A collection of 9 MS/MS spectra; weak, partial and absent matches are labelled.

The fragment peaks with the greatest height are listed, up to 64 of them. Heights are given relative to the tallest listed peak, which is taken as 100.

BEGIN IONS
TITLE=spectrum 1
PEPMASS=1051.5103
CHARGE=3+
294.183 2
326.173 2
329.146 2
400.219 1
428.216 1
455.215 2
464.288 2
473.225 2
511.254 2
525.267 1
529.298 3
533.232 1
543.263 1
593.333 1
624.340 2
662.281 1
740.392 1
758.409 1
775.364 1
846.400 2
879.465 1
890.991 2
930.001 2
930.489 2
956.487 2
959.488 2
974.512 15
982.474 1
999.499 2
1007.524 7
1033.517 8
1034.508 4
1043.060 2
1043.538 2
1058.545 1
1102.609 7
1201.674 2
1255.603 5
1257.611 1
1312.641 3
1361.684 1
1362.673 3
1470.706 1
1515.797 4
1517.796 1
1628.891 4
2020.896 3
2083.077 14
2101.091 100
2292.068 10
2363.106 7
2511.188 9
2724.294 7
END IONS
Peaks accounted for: 529.298: y5; 2292.068: y20; 2363.106: y21 +A; 1255.603: y22 2+ +F; 2724.294: y24 +TI; 1362.673: y24 2+; 329.146: b4; 428.216: b5 +V; 511.254: b6-H2O; 624.340: b7-H2O; 400.219: a5
Interpretation: AGAEVTIFAPDVEMMHVVNHC[Carbamidomethyl]EGKPVADK picked at isotope +1 (prob. 0.60)

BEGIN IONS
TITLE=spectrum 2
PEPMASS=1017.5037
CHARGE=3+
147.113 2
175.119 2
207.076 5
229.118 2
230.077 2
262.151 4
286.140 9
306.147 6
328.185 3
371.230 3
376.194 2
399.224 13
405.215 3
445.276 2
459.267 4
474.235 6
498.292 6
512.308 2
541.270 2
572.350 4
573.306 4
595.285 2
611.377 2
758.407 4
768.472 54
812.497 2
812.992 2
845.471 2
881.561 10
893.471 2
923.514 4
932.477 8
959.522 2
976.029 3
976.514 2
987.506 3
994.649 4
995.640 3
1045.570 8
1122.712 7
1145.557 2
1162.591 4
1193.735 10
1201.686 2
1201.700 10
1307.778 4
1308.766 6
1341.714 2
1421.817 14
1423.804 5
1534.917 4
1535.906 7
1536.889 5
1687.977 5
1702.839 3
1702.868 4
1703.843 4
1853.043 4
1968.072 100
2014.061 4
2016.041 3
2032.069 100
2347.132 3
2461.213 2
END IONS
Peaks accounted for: 147.113: y1 +K; 445.276: y5; 1162.591: y11; 1702.839: y16; 1145.557: y22 2+; 2347.132: y23 +G; 207.076: b1 +[Carbamyl]-Y; 306.147: b2 +V; 405.215: b3 +V; 474.235: b4-H2O; 573.306: b5-H2O; 1703.843: y16 isotope
Interpretation: [Carbamyl]-YVVSVLGGQSTDVPEGKEPESFWAALGGK (prob. 0.40)

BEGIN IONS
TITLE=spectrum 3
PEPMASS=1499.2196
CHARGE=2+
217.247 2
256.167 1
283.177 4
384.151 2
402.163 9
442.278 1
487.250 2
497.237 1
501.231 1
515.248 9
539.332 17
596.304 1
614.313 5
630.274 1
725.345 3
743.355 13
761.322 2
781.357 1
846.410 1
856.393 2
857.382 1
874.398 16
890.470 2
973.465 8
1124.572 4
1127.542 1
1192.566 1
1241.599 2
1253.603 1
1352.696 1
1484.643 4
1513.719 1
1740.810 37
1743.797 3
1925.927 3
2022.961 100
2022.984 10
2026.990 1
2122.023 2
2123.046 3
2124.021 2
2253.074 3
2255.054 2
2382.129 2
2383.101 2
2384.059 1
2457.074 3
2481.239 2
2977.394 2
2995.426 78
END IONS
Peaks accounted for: 442.278: y4; 539.332: y5 +P; 890.470: y8 +STY; 1124.572: y10 +SF; 1253.603: y11 +E; 1740.810: y15; 1925.927: y17 +GK; 2022.984: y18 +P; 2122.023: y19 +V; 2253.074: y20 +M; 2382.129: y21 +E; 2481.239: y22 +V; 402.163: b5; 515.248: b6 +I; 614.313: b7 +V; 743.355: b8 +E; 874.398: b9 +M; 973.465: b10 +V; 1127.542: b12 +PG; 1352.696: b14 +KP; 2457.074: b23; 384.151: b5-H2O; 497.237: b6-H2O; 596.304: b7-H2O; 725.345: b8-H2O; 856.393: b9-H2O; 487.250: a6; 2995.426: precursor; 256.167: internal AAI; 283.177: internal PGK
Interpretation: SGDAAIVEMVPGKPMC[Carbamidomethyl]VESFSTYPPLGR picked at isotope +2 (prob. 0.99)

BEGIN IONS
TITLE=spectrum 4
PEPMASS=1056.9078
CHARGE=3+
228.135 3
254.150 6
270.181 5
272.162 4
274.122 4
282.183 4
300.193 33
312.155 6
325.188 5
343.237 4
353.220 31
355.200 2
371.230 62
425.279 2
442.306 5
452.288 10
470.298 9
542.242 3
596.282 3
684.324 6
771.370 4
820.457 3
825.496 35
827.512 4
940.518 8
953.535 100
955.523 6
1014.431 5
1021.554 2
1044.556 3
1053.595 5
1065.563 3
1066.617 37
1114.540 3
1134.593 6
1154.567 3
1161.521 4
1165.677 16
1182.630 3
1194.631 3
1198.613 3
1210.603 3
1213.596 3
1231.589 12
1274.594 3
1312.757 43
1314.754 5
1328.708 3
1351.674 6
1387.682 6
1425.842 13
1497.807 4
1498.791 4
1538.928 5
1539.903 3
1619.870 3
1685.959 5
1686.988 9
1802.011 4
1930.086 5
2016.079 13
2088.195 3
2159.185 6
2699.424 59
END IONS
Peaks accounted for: 953.535: y7; 1066.617: y8 +I; 1165.677: y9 +V; 1312.757: y10 +F; 1425.842: y11 +I; 1538.928: y12 +L; 2699.424: y24; 300.193: b3 +TVV; 371.230: b4 +A; 470.298: b5 +V; 1497.807: b28 2+; 282.183: b3-H2O; 353.220: b4-H2O; 452.288: b5-H2O; 343.237: a4; 442.306: a5; 270.181: internal VVA; 312.155: internal VPD
Interpretation: TVVAVPDVTEAASGADFLIFVIPH[Carbamidomethyl]QFIVR (prob. 0.35)

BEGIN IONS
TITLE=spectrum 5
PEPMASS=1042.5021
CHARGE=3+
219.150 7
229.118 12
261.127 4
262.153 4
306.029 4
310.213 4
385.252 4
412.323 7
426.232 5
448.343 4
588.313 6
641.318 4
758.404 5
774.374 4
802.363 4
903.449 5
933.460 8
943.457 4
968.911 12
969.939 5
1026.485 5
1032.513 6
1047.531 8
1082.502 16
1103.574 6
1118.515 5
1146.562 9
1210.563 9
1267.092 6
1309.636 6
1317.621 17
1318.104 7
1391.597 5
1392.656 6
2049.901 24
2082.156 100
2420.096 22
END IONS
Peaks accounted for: 903.449: y7; 968.911: y16 2+; 2049.901: y17 +L; 2420.096: y20 +EQL; 1210.563: y20 2+; 1267.092: y21 2+ +L; 1317.621: y22 2+ +T; 229.118: b2 +EV; 943.457: b8-NH3
Interpretation: EVIM[Oxidation]TLEQLLC[Carbamidomethyl]DDASQLEDERNEVTR picked at isotope +3 (prob. 0.90)

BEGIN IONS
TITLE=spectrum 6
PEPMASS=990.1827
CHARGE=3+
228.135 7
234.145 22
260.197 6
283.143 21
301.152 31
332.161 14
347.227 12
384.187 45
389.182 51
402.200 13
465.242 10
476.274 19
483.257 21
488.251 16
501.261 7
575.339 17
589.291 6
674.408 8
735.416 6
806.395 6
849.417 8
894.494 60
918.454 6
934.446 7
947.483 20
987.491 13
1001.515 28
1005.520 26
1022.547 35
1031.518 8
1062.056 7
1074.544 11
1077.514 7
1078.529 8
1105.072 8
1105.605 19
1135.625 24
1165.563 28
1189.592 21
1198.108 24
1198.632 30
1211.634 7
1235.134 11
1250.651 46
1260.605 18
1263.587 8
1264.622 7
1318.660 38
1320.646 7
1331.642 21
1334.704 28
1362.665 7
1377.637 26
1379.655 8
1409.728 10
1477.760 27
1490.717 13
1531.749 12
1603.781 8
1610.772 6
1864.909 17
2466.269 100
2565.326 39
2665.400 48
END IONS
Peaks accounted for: 234.145: y2 +SK; 347.227: y3 +I; 476.274: y4 +E; 575.339: y5 +V; 674.408: y6 +V; 894.494: y8 +GY; 1022.547: y9 +Q; 1135.625: y10 +I; 1250.651: y11 +D; 1105.072: y20 2+; 1198.108: y21 2+ +W; 2466.269: y22 +A; 2565.326: y23 +V; 301.152: b3 +NSV; 402.200: b4 +T; 501.261: b5 +V; 1001.515: b9; 1211.634: b11 +PI; 1603.781: b15; 1005.520: y9-NH3; 1189.592: y21-NH3 2+; 283.143: b3-H2O; 384.187: b4-H2O; 483.257: b5-H2O; 228.135: internal GGL
Interpretation: NSVTVAWSRPIYDGGLDIQGYVVEISK picked at isotope +2 (prob. 0.99)

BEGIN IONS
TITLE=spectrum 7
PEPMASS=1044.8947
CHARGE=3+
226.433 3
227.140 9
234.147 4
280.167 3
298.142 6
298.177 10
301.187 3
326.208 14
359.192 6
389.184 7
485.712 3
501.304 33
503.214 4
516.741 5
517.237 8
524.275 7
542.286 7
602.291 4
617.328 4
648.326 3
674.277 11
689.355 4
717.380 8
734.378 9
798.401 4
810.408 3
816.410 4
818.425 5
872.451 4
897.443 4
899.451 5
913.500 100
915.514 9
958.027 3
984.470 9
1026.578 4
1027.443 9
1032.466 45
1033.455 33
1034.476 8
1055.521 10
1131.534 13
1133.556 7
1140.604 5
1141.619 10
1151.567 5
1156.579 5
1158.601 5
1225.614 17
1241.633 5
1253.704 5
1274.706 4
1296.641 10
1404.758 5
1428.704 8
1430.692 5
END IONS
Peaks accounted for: 234.147: y2 +SK; 501.304: y5 +PAV; 717.380: y7 +TD; 359.192: y7 2+; 913.500: y9 +PV; 1026.578: y10 +I; 1140.604: y11 +N; 1253.704: y12 +L; 503.214: b6; 816.410: b9 +VTI; 1151.567: b12 +TAY; 798.401: b9-H2O; 899.451: b10-H2O; 1133.556: b12-H2O; 280.167: internal PVT-H2O; 298.177: internal PVT
Interpretation: GGVSDSVTITAYITASLLELNIPVTDPAVSK picked at isotope +1 (prob. 0.80); else GGVSDSVTITAYITASLLELN[Deamidated]IPVTDPAVSK (prob. 0.10)

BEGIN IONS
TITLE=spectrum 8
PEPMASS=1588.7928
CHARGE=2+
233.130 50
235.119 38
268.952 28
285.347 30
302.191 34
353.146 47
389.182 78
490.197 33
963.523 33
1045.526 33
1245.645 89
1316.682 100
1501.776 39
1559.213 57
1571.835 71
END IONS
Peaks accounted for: 1045.526: y9; 1245.645: y11 +SL; 1316.682: y12 +A; 1571.835: y15 +AAI; 490.197: b4
Interpretation: TDIC[Carbamidomethyl]QGALGDC[Carbamidomethyl]WLLAAIASLTQNEDVLAR picked at isotope +2 (prob. 0.60)

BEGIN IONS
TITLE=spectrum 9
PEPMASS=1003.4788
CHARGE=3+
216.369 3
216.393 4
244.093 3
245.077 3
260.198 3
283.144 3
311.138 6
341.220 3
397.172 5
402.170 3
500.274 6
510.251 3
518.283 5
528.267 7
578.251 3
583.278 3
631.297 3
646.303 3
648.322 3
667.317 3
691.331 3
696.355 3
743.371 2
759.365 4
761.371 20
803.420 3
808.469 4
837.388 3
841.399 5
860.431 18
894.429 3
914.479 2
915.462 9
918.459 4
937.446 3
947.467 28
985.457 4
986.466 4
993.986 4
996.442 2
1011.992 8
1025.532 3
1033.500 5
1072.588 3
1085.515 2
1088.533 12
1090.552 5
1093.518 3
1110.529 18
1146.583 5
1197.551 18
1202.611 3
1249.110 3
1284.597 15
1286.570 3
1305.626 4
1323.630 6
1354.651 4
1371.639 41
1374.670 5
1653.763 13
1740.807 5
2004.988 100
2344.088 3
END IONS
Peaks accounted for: 260.198: y2 +LK; 518.283: y4 +EE; 761.371: y6 +NE; 860.431: y7 +V; 947.467: y8 +S; 1110.529: y9 +Y; 1197.551: y10 +S; 1284.597: y11 +S; 1371.639: y12 +S; 245.077: b2 +ED; 528.267: b5 +LGI; 691.331: b6 +Y; 500.274: y4-H2O; 743.371: y6-H2O; 1093.518: y9-NH3; 397.172: b4-H2O; 510.251: b5-H2O; 244.093: internal NE
Interpretation: EDLGIYSVAVTDTDGVSSSYSVNEEELK picked at isotope +2 (prob. 0.90)

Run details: In terms of species, the sample is from Danio rerio. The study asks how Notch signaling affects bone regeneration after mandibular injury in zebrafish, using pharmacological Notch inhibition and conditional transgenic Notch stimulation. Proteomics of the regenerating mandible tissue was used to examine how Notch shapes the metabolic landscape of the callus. The digest was prepared with trypsin. Run on Q Exactive HF. Fragment m/z values are singly charged equivalents where a charge could be assigned, and as recorded otherwise.